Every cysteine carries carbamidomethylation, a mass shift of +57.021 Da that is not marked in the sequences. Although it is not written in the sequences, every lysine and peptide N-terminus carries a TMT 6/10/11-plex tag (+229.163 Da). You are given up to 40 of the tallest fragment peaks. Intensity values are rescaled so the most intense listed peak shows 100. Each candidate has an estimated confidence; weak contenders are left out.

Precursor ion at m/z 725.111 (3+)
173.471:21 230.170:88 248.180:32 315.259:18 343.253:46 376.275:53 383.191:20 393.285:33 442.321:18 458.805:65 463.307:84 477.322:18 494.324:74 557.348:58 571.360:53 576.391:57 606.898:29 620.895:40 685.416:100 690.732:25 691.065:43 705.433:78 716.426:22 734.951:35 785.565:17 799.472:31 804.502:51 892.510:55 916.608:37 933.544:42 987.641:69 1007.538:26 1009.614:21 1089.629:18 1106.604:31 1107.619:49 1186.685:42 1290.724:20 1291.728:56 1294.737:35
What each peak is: 376.275 is y1 +K, 463.307 is y2 +S, 576.391 is y3 +I, 705.433 is y4 +E, 804.502 is y5 +V, 933.544 is y6 +E, 1089.629 is y8 +GV, 1186.685 is y9 +P, 785.565 is b3 +KVV, 393.285 is b3^2, 916.608 is b4 +M, 458.805 is b4^2, 987.641 is b5 +A, 494.324 is b5^2, 571.360 is b7^2 +PG, 620.895 is b8^2 +V, 685.416 is b9^2 +E, 734.951 is b10^2 +V, 799.472 is b11^2 +E, 383.191 is internal PGVE, 230.170 is intact tag
Candidates:
#1 KVVMAPGVEVEISK - near certain, 99%
Formula: C90[13C]12H176N19[15N]3O26S; Theoretical neutral mass: 2172.3160 Da; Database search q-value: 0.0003; From protein: 60S ribosomal protein l9-like protein (CTHT_0009740, G0S0E5); Order taken from the database: K1-V3
Apparently also in the isolation window: LVDGNMLTK, 2+, precursor 724.93. Ions: 442.321 is b2, 477.322 is y2, 557.348 is b3, 892.510 is y6, 1007.538 is y7, 1106.604 is y8

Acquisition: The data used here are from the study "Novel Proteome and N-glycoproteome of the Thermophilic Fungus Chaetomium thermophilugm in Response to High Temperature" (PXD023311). This one is from Thermochaetoides thermophila. The sample: strain: CGMCC 3.17990; material: mycelium; medium: CCM medium; time: 3 days growth; temperature: 30, 50 and 55 °C mixed in one TMT set; fraction: 13. Cleavage enzyme: trypsin. Mass spectrometer: Q Exactive Plus. Fragmentation method: HCD.